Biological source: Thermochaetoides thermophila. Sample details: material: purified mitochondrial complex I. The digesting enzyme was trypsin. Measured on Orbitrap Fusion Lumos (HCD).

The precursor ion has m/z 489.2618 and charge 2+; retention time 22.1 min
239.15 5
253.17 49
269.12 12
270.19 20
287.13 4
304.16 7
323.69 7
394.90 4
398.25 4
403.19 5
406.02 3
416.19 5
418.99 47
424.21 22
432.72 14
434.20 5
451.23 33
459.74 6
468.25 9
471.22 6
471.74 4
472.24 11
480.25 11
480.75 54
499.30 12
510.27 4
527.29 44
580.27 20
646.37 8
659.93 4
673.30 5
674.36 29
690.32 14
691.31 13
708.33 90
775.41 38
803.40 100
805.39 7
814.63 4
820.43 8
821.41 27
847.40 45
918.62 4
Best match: IRQEFER
Estimated probability: 0.98
Elemental formula: C42H68N14O13; Calculated mass: 976.5090 Da; Precursor mass error: +0.0 ppm; Intensity explained: 78%; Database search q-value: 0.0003; Residues the ladder does not order: none
What each peak is: b2-NH3 (253.17); b2 (270.19); y2-NH3 (287.13); y2 (304.16); b3 (398.25); y6-NH3(2+) (424.21); y6(2+) (432.72); y3-NH3 (434.20); y3 (451.23); prec-H2O(2+) (480.25); prec-NH3(2+) (480.75); a4 (499.30); b4-NH3 (510.27); b4 (527.29); y4 (580.27); a5 (646.37); b5 (674.36); y5-H2O (690.32); y5-NH3 (691.31); y5 (708.33); a6 (775.41); b6 (803.40); y6-NH3 (847.40)